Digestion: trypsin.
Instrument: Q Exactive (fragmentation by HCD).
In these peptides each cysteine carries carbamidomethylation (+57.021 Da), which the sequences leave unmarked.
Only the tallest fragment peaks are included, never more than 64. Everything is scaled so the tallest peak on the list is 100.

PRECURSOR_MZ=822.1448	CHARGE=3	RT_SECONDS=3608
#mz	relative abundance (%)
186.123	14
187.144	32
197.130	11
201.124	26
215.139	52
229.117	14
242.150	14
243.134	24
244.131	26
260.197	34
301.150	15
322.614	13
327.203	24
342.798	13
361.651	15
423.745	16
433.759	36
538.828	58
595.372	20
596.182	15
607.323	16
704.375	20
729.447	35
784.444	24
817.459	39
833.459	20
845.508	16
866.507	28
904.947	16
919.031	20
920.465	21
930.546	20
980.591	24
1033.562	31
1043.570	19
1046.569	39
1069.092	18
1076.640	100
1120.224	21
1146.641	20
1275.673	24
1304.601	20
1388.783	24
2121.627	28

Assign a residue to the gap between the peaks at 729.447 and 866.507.
Delta = 137.060; match: histidine (H) (residue mass 137.059).

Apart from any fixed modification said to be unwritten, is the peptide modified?
No.

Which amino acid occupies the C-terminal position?
K, that is, lysine.

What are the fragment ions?
260.20 [y2 +IK], 187.14 [y3++ +L], 729.45 [y7], 866.51 [y8 +H], 433.76 [y8++], 1076.64 [y10 +PL], 538.83 [y10++], 595.37 [y11++ +L], 919.03 [y16++], 1069.09 [y19++ +DGK], 784.44 [y21+++ +TI], 215.14 [b2 +LT], 920.47 [b8], 1033.56 [b9 +L], 1146.64 [b10 +L], 1275.67 [b11 +E], 1388.78 [b12 +L], 1046.57 [b19++], 845.51 [y15-H2O++], 197.13 [b2-H2O], 186.12 [GK internal], 201.12 [ID-CO internal], 229.12 [ID internal], 243.13 [LE internal], 301.15 [DGK internal]

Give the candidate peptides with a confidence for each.
  LTIDGKEYLLELPLHADVALIK (0.99)